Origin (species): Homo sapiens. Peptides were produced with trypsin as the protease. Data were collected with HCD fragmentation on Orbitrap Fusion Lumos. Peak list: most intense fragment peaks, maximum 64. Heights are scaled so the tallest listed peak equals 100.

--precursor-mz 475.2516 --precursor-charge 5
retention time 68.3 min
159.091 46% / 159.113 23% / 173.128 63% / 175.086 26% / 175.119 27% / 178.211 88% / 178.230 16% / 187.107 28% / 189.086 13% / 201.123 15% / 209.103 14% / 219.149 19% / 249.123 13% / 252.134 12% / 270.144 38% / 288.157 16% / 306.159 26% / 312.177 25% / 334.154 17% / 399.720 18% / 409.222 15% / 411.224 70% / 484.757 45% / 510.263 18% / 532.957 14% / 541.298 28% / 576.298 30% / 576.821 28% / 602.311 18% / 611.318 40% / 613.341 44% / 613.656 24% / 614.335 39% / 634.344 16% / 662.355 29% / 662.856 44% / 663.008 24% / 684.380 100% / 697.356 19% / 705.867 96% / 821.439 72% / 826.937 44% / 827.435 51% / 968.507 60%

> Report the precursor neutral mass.
2371.222 Da = 5 × (m/z − 1.00728).

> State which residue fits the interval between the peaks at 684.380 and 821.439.
Delta = 137.059; match: histidine (H) (residue mass 137.059).

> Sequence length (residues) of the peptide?
It has 20 residues.

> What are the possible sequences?
#1 VSTVFWK(+114.04)SGNALFHASTLHR - 99%

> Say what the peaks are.
175.119 y1
312.177 y2
613.341 y5
684.380 y6
821.439 y7
411.224 y7 2+
968.507 y8
484.757 y8 2+
541.298 y9 2+
576.821 y10 2+
662.355 y12 2+
705.867 y13 2+
826.937 y14 2+
613.656 y15 3+
187.107 b2
288.157 b3
697.356 y13-NH3 2+
270.144 b3-H2O
159.113 a2
173.128 int TV-CO
189.086 int ST
201.123 int TV
209.103 int HA
306.159 int FW-CO
334.154 int FW
576.298 int FWK(+114.04)
159.091 W immonium
662.856 y12 2+ isotope
827.435 y14 2+ isotope

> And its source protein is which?
Eukaryotic translation initiation factor 3 subunit A (EIF3A, Q14152), residues 279 to 298.